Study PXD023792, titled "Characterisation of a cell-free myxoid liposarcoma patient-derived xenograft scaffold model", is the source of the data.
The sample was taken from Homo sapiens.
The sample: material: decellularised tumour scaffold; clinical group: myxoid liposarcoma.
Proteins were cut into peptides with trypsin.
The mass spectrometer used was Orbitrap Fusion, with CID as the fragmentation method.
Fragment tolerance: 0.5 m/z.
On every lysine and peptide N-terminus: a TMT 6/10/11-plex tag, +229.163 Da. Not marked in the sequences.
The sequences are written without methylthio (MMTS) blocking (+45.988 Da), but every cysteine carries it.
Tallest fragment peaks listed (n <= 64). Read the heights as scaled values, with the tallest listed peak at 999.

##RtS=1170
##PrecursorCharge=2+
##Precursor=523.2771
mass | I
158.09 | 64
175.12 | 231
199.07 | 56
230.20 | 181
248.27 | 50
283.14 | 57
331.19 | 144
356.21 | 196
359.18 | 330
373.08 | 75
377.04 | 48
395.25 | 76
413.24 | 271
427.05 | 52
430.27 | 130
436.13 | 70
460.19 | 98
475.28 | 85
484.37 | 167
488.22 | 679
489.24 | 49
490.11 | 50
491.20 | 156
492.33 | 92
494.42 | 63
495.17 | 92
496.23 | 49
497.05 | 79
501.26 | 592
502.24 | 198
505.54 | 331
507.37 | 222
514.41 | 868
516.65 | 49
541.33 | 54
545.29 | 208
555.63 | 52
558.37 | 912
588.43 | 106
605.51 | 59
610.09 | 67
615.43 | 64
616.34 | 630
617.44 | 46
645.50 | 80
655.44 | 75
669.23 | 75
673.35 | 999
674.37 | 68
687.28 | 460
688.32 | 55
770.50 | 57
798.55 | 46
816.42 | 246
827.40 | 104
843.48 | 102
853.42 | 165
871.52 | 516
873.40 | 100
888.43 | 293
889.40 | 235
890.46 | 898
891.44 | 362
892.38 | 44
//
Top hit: EEGAGPTR
Confidence: almost certain, 99%
Other candidates: none
Modified residues: only the fixed ones | Monoisotopic mass: 1044.5403 Da | Mass error: -0.6 ppm | Share of listed intensity explained: 63% | Cleavages seen: 7 of 7 | Precursor neutral mass: 1044.540 Da | Stretches of unproven order: none
Annotated peaks: 673.35 b5+, 558.37 y6+, 514.41 prec-H2O++, 488.22 b2+, 616.34 b4+, 501.26 y5+, 871.52 b7+, 687.28 y7+, 359.18 b1+, 413.24 y4-NH3+, 175.12 y1+, 545.29 b3+, 502.24 y5+ 13C, 356.21 y3-NH3+, 853.42 b7-H2O+, 331.19 a1+, 430.27 y4+, 843.48 a7+, 460.19 a2+, 373.08 y3+, 655.44 b5-H2O+, 674.37 b5+ 13C, 158.09 y1-NH3+, 770.50 b6+, 688.32 y7+ 13C, 541.33 y6-NH3+, 489.24 b2+ 13C, 617.44 b4+ 13C